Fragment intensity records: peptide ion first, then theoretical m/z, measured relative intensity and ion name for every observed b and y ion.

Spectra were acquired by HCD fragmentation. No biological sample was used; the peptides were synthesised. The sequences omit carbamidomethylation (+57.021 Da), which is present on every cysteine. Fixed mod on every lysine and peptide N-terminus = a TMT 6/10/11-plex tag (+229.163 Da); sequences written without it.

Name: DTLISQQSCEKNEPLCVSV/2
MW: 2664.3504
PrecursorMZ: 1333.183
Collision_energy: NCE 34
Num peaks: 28
345.197 42 b1
446.245 34 b2
464.217 6 y4
559.329 71 b3
672.413 76 b4
674.354 19 y6
759.445 24 b5
874.966 20 b11(2+)
887.504 19 b6
931.988 30 b12(2+)
996.509 100 b13(2+)
1015.562 18 b7
1045.035 24 b14(2+)
1101.578 43 b15(2+)
1102.594 11 b8
1181.593 58 b16(2+)
1231.127 26 b17(2+)
1262.625 5 b9
1274.643 24 b18(2+)
1391.667 8 b10
1403.740 3 y10
1563.771 4 y11
1650.803 7 y12
1748.925 2 b11
1778.861 5 y13
1862.968 3 b12
1992.011 5 b13
1993.952 6 y15

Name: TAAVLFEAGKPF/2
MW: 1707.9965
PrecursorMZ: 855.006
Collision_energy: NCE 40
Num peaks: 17
263.139 12 y2
331.218 36 b1
402.255 54 b2
473.292 100 b3
572.361 68 b4
620.397 4 y3
677.418 10 y4
685.445 38 b5
723.940 6 b10(2+)
748.456 10 y5
832.513 13 b6
877.498 5 y6
961.556 13 b7
1024.567 4 y7
1032.593 5 b8
1089.614 4 b9
1137.651 3 y8

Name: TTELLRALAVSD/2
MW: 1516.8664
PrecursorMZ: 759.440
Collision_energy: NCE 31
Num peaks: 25
134.045 2 y1
221.077 20 y2
320.145 5 y3
331.218 19 b1
391.182 3 y4
432.266 6 b2
472.292 22 b6(2+)
504.266 1 y5
507.811 9 b7(2+)
561.308 18 b3
564.353 20 b8(2+)
599.871 50 b9(2+)
649.406 100 b10(2+)
674.392 11 b4
692.922 90 b11(2+)
731.405 9 y7
787.476 11 b5
844.489 6 y8
943.577 3 b6
957.573 12 y9
1086.615 5 y10
1127.699 4 b8
1187.663 16 y11
1198.736 4 b9
1297.804 4 b10

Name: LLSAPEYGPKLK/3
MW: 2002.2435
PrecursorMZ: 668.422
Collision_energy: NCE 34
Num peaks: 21
343.254 61 b1
376.276 93 y1
456.338 36 b2
472.339 57 y4(2+)
489.360 18 y2
500.850 43 y5(2+)
543.370 32 b3
582.381 71 y6(2+)
614.407 57 b4
646.903 11 y7(2+)
695.429 100 y8(2+)
730.948 21 y9(2+)
757.953 18 b10(2+)
774.464 50 y10(2+)
814.495 14 b11(2+)
831.006 43 y11(2+)
840.503 36 b6
1000.692 11 y5
1060.588 11 b8
1163.755 11 y6
1389.851 11 y8

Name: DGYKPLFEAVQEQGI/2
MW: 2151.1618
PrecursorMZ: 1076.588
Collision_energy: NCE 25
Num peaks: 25
189.123 2 y2
317.182 7 y3
345.197 28 b1
446.225 3 y4
565.282 5 b3
574.283 14 y5
640.376 3 b7(2+)
673.352 3 y6
704.897 13 b8(2+)
740.416 15 b9(2+)
744.389 3 y7
789.950 34 b10(2+)
853.980 55 b11(2+)
873.431 3 y8
904.493 5 y14(2+)
918.501 72 b12(2+)
922.540 23 b4
982.530 100 b13(2+)
1011.041 40 b14(2+)
1132.677 4 b6
1230.636 7 y11
1279.745 4 b7
1408.788 5 b8
1479.825 4 b9
1578.893 6 b10